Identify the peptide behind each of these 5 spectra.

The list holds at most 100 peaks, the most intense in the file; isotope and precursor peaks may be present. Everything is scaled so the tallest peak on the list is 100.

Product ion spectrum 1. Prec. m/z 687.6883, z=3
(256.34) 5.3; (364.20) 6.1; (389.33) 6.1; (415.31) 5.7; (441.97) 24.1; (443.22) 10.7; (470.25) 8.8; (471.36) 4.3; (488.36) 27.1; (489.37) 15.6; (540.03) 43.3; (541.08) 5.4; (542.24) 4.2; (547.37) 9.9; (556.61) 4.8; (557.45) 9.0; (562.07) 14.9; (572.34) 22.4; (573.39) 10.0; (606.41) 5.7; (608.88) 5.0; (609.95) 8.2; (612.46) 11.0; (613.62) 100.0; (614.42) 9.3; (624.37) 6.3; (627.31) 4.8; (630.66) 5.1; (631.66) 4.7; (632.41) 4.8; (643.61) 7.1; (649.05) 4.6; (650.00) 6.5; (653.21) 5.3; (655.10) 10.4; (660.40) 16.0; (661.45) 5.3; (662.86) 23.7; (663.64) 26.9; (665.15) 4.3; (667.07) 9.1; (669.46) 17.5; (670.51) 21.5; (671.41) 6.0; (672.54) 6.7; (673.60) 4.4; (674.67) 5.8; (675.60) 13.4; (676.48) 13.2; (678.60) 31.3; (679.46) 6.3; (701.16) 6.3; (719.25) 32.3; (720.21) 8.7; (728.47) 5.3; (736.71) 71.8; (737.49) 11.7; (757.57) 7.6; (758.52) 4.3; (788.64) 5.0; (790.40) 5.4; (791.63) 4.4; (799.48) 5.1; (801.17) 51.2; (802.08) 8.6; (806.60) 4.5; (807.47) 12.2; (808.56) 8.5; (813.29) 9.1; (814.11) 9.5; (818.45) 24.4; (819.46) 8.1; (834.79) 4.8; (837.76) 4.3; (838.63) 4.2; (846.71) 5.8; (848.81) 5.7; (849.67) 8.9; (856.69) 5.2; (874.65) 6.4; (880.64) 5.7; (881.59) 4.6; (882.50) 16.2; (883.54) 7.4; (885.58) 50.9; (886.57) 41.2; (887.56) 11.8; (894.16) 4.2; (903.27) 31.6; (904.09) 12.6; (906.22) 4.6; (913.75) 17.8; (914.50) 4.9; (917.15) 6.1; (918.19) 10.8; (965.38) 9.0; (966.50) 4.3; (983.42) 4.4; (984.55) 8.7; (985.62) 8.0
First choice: EPSFEFVFPVPYHPIQK
Est. probability: 99%
Chemical formula: C102H141N21O25
Precursor error: +1.1 ppm
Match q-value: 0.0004
What each peak is:
- 441.97: y7 2+
- 443.22: b4-H2O
- 540.03: y9 2+
- 613.62: y10 2+
- 662.86: y11 2+
- 719.25: b6-H2O
- 720.21: b6-H2O iso1
- 736.71: y12 2+
- 801.17: y13 2+
- 818.45: b7-H2O
- 819.46: b7-H2O iso1
- 882.50: y7
- 883.54: y7 iso1
- 918.19: y15 2+
- 983.42: b8

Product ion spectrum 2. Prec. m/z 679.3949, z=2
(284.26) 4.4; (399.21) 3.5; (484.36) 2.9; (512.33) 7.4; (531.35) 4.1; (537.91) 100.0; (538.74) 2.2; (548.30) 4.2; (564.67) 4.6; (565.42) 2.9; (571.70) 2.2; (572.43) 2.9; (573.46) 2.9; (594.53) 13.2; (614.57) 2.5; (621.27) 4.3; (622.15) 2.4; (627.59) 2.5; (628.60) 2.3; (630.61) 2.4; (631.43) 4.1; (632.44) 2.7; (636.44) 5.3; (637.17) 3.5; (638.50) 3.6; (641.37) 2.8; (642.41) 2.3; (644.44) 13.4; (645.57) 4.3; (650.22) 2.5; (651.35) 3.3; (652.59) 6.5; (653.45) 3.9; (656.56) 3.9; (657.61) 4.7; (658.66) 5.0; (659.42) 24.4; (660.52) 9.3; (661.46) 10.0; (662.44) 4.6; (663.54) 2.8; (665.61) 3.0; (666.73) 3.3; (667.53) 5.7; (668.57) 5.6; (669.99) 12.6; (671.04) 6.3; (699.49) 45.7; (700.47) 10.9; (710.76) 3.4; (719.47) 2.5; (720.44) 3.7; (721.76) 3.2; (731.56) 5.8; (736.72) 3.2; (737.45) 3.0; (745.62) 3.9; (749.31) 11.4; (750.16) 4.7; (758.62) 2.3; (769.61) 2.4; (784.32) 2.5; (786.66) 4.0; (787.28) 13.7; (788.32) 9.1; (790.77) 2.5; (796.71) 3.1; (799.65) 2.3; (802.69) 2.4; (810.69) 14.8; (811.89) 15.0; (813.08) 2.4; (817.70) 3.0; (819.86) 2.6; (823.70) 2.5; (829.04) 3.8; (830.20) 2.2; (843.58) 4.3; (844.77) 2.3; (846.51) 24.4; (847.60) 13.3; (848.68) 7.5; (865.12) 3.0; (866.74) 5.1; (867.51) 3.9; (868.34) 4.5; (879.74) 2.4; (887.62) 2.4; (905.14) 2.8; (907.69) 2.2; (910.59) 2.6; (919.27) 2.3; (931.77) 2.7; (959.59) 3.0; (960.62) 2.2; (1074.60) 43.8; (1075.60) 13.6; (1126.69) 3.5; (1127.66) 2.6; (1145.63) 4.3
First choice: VLADLFPASGIVR
Est. probability: 99%
Chemical formula: C63H104N16O17
Precursor error: -0.9 ppm
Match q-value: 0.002
Species: Magallana gigas
What each peak is:
- 284.26: b3
- 399.21: b4
- 484.36: a5
- 512.33: b5
- 531.35: y5
- 537.91: y10 2+
- 641.37: b6-H2O
- 659.42: b6
- 660.52: b6 iso1
- 699.49: y7
- 700.47: y7 iso1
- 846.51: y8
- 847.60: y8 iso1
- 959.59: y9
- 960.62: y9 iso1
- 1074.60: y10
- 1075.60: y10 iso1
- 1145.63: y11

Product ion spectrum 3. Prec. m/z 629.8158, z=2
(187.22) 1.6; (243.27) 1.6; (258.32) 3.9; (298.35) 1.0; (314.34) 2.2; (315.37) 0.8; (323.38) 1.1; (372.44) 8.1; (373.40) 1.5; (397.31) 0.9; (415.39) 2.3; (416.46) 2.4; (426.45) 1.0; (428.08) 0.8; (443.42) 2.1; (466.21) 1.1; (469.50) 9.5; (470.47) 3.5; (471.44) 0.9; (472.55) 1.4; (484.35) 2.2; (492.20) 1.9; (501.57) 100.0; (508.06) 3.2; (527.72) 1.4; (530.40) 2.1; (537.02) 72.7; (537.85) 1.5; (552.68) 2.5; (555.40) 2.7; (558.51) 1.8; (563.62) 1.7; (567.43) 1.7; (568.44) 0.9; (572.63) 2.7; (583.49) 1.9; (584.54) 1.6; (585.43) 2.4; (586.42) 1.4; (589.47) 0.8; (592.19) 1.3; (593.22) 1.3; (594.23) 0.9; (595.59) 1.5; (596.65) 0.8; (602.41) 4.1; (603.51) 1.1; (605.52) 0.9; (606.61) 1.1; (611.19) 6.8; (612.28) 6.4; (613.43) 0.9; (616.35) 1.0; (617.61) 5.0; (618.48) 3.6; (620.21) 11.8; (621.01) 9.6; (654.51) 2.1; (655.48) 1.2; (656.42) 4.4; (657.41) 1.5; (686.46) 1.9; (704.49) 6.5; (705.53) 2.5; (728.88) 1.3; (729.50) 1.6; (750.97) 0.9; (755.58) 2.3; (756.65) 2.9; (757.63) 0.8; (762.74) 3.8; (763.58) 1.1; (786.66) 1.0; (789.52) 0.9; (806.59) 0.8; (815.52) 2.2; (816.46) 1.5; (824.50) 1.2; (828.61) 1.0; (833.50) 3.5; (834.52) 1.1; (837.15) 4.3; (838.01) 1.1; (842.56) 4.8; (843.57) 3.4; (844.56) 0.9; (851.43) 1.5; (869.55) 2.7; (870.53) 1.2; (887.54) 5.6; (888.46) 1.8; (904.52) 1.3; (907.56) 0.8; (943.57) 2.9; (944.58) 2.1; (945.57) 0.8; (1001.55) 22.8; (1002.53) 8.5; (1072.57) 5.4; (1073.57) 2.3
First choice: SVAPAESSSAPAGK
Est. probability: 99%
Chemical formula: C52H87N15O21
Precursor error: -2.4 ppm
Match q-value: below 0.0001
What each peak is:
- 372.44: y4
- 373.40: y4 iso1
- 443.42: y5
- 501.57: y11 2+
- 530.40: y6
- 537.02: y12 2+
- 555.40: b6
- 617.61: y7
- 704.49: y8
- 705.53: y8 iso1
- 815.52: y9-H2O
- 833.50: y9
- 834.52: y9 iso1
- 869.55: b10-H2O
- 870.53: b10-H2O iso1
- 1001.55: y11
- 1002.53: y11 iso1
- 1072.57: y12
- 1073.57: y12 iso1

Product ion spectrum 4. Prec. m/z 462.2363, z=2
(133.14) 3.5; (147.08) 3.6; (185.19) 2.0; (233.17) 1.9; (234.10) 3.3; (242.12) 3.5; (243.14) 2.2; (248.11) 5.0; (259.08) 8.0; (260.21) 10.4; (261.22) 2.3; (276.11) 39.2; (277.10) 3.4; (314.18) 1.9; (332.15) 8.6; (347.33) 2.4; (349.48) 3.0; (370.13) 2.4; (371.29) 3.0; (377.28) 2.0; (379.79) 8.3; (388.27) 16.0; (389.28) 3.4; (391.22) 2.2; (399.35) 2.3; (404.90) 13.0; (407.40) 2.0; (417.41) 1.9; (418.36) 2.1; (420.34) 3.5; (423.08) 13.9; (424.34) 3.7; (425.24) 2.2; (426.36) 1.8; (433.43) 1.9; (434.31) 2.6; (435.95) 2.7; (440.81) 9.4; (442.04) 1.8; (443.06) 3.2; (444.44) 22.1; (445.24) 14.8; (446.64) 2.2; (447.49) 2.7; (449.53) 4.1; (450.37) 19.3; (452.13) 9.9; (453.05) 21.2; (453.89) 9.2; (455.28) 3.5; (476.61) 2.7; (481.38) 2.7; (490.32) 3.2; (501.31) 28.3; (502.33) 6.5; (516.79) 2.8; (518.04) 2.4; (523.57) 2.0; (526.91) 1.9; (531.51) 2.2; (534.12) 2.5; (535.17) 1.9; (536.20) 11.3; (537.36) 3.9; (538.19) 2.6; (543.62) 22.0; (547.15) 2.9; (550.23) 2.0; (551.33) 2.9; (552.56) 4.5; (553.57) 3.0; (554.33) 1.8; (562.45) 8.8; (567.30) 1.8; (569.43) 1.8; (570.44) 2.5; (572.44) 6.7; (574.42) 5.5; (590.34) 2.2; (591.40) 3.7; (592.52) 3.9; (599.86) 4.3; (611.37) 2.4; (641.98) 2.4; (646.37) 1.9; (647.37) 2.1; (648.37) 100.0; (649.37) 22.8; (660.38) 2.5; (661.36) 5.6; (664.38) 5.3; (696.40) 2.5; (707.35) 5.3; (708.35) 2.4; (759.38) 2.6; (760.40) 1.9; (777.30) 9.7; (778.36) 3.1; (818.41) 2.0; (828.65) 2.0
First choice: DC(cam)FLQLK
Est. probability: 99%
Chemical formula: C41H66N10O12S
Precursor error: -0.2 ppm
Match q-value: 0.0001
What each peak is:
- 147.08: y1
- 242.12: y2-H2O
- 248.11: a2
- 260.21: y2
- 276.11: b2
- 388.27: y3
- 389.28: y3 iso1
- 404.90: y6 2+
- 423.08: b3
- 453.05: prec-H2O 2+
- 501.31: y4
- 502.33: y4 iso1
- 536.20: b4
- 537.36: b4 iso1
- 648.37: y5
- 649.37: y5 iso1
- 759.38: b6-H2O
- 777.30: b6
- 778.36: b6 iso1

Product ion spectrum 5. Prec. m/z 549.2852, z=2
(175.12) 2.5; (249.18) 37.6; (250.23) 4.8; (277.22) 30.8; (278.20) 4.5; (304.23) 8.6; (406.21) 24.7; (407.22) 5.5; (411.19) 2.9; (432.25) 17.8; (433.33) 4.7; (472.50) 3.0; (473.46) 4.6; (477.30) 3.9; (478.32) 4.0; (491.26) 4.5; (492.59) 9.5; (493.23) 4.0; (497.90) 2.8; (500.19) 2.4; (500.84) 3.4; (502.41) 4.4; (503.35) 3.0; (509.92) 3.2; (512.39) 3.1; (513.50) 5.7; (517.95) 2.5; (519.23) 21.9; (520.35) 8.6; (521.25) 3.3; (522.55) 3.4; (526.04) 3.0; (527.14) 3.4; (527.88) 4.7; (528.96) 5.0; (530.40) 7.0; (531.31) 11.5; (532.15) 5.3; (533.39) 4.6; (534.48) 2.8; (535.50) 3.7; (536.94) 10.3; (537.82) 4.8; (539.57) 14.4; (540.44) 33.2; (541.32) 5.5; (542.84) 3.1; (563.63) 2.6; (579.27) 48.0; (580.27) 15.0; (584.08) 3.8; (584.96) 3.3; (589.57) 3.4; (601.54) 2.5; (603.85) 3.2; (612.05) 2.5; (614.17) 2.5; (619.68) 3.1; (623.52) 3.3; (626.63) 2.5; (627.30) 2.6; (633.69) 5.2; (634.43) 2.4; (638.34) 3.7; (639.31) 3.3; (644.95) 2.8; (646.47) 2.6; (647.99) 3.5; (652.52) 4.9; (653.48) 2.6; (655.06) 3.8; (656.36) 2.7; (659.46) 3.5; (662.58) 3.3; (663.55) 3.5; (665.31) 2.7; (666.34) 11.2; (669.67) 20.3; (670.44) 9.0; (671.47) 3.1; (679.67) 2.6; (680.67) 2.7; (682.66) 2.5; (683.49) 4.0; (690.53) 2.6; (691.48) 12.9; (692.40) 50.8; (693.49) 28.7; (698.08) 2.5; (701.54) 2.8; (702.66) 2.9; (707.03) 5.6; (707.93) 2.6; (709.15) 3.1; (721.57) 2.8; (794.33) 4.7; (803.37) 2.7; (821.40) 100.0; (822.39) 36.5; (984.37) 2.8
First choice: LYELFQER
Est. probability: 99%
Chemical formula: C51H76N12O15
Precursor error: +0.5 ppm
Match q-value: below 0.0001
What each peak is:
- 175.12: y1
- 249.18: a2
- 277.22: b2
- 304.23: y2
- 406.21: b3
- 407.22: b3 iso1
- 432.25: y3
- 433.33: y3 iso1
- 519.23: b4
- 520.35: b4 iso1
- 540.44: prec-H2O 2+
- 579.27: y4
- 580.27: y4 iso1
- 666.34: b5
- 692.40: y5
- 693.49: y5 iso1
- 794.33: b6
- 821.40: y6
- 822.39: y6 iso1

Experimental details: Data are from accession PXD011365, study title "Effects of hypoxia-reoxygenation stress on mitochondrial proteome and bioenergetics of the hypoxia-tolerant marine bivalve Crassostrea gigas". The biological material was derived from Magallana gigas. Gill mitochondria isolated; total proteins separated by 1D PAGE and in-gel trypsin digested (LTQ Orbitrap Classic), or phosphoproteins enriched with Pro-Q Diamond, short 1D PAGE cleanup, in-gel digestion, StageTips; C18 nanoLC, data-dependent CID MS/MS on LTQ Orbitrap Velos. Digestion: trypsin. Fragment m/z values are accurate only to about 0.5.